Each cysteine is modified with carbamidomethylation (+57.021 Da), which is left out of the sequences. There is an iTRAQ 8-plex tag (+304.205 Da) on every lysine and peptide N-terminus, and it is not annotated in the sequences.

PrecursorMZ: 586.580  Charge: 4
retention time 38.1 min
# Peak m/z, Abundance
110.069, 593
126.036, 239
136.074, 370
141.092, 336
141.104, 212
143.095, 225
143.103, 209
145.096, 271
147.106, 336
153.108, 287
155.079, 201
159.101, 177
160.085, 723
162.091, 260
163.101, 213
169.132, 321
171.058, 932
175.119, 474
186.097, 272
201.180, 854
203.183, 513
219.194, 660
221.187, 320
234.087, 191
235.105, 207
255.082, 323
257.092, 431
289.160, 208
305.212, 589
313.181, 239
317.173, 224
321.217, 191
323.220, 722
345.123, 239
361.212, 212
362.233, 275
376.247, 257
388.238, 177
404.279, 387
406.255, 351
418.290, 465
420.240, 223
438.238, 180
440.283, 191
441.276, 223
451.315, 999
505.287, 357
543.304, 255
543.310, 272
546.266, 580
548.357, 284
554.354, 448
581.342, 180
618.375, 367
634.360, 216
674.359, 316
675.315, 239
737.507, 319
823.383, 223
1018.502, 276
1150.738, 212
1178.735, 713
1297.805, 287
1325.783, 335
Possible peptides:
* KIEQAFPVFEGAEGGR: 99%
PTMs: only the fixed ones
Theoretical neutral mass: 2342.2844 Da
Backbone bonds with an ion: 8 of 15
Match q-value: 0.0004
Protein: Gag protein (gag, Q7TQ39)
Location: 231-246
Species: Mus musculus
Order not shown by the fragments: I2-Q4, P7-F9, G11-E13
Annotation:
1178.735 → b5
305.212 → whole tag
546.266 → y6
175.119 → y1
554.354 → b4++
1325.783 → b6
737.507 → b1
1297.805 → a6
1018.502 → y10
675.315 → y7
1150.738 → a5
289.160 → y3

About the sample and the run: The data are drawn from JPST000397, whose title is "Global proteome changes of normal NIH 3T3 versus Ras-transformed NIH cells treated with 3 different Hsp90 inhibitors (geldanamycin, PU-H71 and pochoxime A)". The sample material stems from Mus musculus. The sample: material: cultured fibroblast cells; time: 24 h treatment; medium: DMEM with 10% fetal bovine serum; mixed in run: normal NIH-3T3 and Ras-transformed NIH-3T3 cells treated with vehicle (DMSO), geldanamycin, PU-H71 or pochoxime A. Digestion was done with trypsin. Instrument for these spectra: TripleTOF 5600.